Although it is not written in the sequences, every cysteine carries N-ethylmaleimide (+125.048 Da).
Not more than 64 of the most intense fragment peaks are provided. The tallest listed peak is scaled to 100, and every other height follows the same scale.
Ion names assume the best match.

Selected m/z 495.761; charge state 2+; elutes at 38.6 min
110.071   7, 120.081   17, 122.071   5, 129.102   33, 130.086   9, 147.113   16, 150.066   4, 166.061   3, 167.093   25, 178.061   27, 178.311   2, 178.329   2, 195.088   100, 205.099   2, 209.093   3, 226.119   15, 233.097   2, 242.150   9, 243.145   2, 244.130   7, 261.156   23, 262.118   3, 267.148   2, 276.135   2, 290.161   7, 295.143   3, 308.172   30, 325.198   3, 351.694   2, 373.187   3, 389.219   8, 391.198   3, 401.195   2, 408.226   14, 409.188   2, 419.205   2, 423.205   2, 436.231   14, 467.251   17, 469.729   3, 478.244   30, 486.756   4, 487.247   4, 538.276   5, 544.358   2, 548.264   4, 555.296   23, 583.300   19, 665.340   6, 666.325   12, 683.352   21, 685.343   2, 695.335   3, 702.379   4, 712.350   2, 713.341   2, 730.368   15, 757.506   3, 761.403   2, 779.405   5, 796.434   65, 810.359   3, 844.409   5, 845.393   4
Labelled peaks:
195.09,b2
796.43,y6
129.10,y1-H2O
308.17,b3
167.09,a2
261.16,y2
555.30,y4
683.35,y5
583.30,b5
467.25,y7++
120.08,immonium F
147.11,y1
730.37,b6
436.23,b4
408.23,y3
666.33,y5-NH3
130.09,y1-NH3
242.15,int(LQ)
389.22,int(LQF)
290.16,b3-H2O
244.13,y2-NH3
110.07,immonium H
779.41,y6-NH3
844.41,b7
486.76,parent-H2O++
487.25,parent-NH3++
262.12,int(FN)
391.20,y3-NH3
295.14,int(FF)
423.21,int(QFF)
276.14,int(QF)
243.15,y2-H2O
267.15,int(FF-CO)
713.34,b6-NH3
712.35,b6-H2O
419.21,b4-NH3
409.19,int(FFN)
Candidates, best first:
  GHLQFFNK 99%
Modifications: none
Explained intensity: 78%
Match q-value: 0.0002

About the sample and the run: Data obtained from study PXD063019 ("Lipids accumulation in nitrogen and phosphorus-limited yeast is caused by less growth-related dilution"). Organisms in this study: Yarrowia lipolytica and Rhodotorula toruloides. Recorded for this sample: strain: IFO0880; material: cells; method: label-free data-dependent acquisition, Orbitrap Fusion Lumos. The digest was prepared with trypsin. MS/MS fragmentation: HCD.